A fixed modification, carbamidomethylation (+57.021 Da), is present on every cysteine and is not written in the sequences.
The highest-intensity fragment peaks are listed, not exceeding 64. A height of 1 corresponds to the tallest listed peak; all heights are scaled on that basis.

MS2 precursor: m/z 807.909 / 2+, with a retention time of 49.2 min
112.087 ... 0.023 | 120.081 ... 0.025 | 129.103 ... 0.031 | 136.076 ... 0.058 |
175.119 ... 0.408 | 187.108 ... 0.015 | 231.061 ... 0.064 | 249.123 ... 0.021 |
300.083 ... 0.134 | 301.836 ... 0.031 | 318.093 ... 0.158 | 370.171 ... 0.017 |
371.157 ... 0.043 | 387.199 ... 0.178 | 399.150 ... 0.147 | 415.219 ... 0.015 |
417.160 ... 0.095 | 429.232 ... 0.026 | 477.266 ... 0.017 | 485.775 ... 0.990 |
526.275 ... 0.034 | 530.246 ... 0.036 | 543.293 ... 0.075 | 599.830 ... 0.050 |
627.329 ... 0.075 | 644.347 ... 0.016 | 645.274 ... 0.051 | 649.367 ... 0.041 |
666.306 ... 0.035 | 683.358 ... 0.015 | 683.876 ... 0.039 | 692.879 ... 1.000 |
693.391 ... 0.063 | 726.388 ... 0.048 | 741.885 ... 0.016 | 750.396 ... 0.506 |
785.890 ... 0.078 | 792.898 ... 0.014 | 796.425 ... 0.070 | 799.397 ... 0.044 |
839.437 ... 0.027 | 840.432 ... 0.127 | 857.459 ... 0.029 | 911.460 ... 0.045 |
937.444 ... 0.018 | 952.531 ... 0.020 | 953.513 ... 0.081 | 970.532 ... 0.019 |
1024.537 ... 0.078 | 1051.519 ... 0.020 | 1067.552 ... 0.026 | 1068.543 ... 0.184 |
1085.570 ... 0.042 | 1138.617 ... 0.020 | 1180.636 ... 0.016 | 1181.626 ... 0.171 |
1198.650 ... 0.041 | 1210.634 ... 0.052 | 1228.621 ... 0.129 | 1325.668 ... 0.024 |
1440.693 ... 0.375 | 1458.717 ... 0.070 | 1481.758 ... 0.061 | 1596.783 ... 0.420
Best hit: DDSVLDINVTRPDR, probability 99%
PTMs: none
Formula: C66H111N21O26
Monoisotopic mass: 1613.8009 Da
Backbone bonds with an ion: 11 of 13
Species: Sordaria macrospora
Peak labels:
- 112.087: imm. R-NH3
- 175.119: y1
- 187.108: internal SV
- 231.061: b2
- 300.083: b3-H2O
- 318.093: b3
- 370.171: y3-NH3
- 387.199: y3
- 399.150: b4-H2O
- 415.219: internal DSVL
- 417.160: b4
- 429.232: y7²⁺
- 477.266: y8-NH3²⁺
- 485.775: y8²⁺
- 526.275: y4-NH3
- 530.246: b5
- 599.830: y10²⁺
- 644.347: y5
- 645.274: b6
- 649.367: y11²⁺
- 683.876: y12-H2O²⁺
- 692.879: y12²⁺
- 726.388: y6-NH3
- 741.885: y13-NH3²⁺
- 750.396: y13²⁺
- 799.397: prec-NH3²⁺
- 840.432: y7-NH3
- 857.459: y7
- 952.531: y8-H2O
- 953.513: y8-NH3
- 1067.552: y9-H2O
- 1068.543: y9-NH3
- 1085.570: y9
- 1180.636: y10-H2O
- 1181.626: y10-NH3
- 1198.650: y10
- 1228.621: b11
- 1325.668: b12
- 1440.693: b13
- 1481.758: y13-H2O

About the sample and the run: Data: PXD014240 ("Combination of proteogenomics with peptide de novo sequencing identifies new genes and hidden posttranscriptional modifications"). The biological material was derived from Sordaria macrospora. The sample: strain: R19027 (wild type); genotype: wild type; genome: PRJNA391581; material: mycelium; time: 7 days; medium: BMM liquid medium; method: trypsin digestion, pH 8. The sample was digested using trypsin.